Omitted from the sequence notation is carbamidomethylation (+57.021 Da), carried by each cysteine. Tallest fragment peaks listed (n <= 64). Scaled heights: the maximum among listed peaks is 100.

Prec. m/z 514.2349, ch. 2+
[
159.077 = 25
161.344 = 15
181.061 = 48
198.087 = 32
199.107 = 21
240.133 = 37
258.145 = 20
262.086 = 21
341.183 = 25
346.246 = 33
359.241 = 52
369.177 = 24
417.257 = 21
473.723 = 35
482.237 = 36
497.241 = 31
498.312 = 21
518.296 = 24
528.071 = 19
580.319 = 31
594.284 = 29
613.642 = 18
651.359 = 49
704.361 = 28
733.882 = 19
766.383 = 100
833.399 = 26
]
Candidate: NM[+15.9949]DAYNRK
How sure: firm
Modified residues: oxidation on M2 | Error: -0.0 ppm | Matched intensity: 34% | Precursor neutral mass: 1026.455 Da
Matched peaks:
* 417.257 = y3 +NRK
* 580.319 = y4 +Y
* 651.359 = y5 +A
* 766.383 = y6 +D
* 262.086 = b2 +NM[+15.9949]
* 198.087 = b2-CH4SO
* 482.237 = p-CH4SO^2

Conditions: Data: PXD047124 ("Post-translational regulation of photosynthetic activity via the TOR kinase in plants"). The sample under study is from Nicotiana benthamiana. Sample details: material: leaf; treatment: vehicle (DMSO). The digesting enzyme was trypsin. Measured on Q Exactive (HCD).